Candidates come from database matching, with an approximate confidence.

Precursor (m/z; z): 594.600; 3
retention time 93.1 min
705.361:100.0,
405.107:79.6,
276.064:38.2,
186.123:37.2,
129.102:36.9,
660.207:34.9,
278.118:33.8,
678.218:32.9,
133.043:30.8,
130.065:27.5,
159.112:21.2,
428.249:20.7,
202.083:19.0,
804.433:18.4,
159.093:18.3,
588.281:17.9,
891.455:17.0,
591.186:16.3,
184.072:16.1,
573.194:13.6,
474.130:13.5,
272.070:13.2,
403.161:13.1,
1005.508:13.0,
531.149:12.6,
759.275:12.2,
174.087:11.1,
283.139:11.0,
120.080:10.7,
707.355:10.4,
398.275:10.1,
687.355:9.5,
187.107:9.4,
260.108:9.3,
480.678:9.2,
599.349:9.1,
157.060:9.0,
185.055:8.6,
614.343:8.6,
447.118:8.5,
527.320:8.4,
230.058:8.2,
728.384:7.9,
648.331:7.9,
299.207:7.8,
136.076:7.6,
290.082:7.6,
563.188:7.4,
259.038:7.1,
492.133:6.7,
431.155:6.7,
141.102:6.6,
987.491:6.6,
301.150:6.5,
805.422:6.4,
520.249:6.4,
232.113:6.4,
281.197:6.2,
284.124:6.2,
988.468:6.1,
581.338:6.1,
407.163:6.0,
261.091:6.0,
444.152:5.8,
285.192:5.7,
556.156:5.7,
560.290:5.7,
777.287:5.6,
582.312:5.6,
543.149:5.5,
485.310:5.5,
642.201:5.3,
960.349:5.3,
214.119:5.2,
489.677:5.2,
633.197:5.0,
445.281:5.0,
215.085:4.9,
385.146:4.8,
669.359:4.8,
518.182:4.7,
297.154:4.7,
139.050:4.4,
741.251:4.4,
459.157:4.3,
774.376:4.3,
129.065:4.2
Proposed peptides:
1. C[Carbamidomethyl]DEWSVNSVGKIEC[Carbamidomethyl]V	very high, 99%
Taxon: Homo sapiens
Cleavage: one end was not made by the enzyme
Fragment ions: {"a1": 133.043, "W immonium": 159.093, "int(SV-28)": 159.112, "int(NS-28)": 174.087, "int(NS-18)": 184.072, "int(GK)": 186.123, "int(SV)": 187.107, "int(NS)": 202.083, "int(VN)": 214.119, "y2-18": 260.108, "int(EC[Carbamidomethyl]-18)": 272.070, "b2": 276.064, "y2": 278.118, "int(SVN-18)": 283.139, "int(VGK)": 285.192, "int(EC[Carbamidomethyl])": 290.082, "int(GKI)": 299.207, "int(SVN)": 301.150, "int(VGKI)": 398.275, "int(EWS)": 403.161, "b3": 405.107, "y3": 407.163, "int(GKIE)": 428.249, "int(DEW)": 431.155, "y4": 520.249, "a4": 563.188, "b4": 591.186, "y5": 648.331, "b5-18": 660.207, "b5": 678.218, "y6-18": 687.355, "y6": 705.361, "b6-18": 759.275, "b6": 777.287, "y7": 804.433, "y8": 891.455, "b8-18": 960.349, "y9-18": 987.491, "y9-17": 988.468, "y9": 1005.508}

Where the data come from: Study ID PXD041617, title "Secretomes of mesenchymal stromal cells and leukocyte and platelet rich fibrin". Sample source (organism): Homo sapiens. The study compares the secreted proteome of human bone marrow mesenchymal stromal cells with that of leukocyte- and platelet-rich fibrin, an established growth-factor therapy, in the context of wound healing and regeneration. Conditioned media from three donors per group were analysed by label-free quantitative proteomics, with an additional pooled sample per group. Recorded for this sample: material: L-PRF conditioned medium; extract: conditioned medium, 3 kDa ultrafiltration. Digestion enzyme: trypsin. Instrument used: LTQ Orbitrap Elite. Fragmentation used: HCD.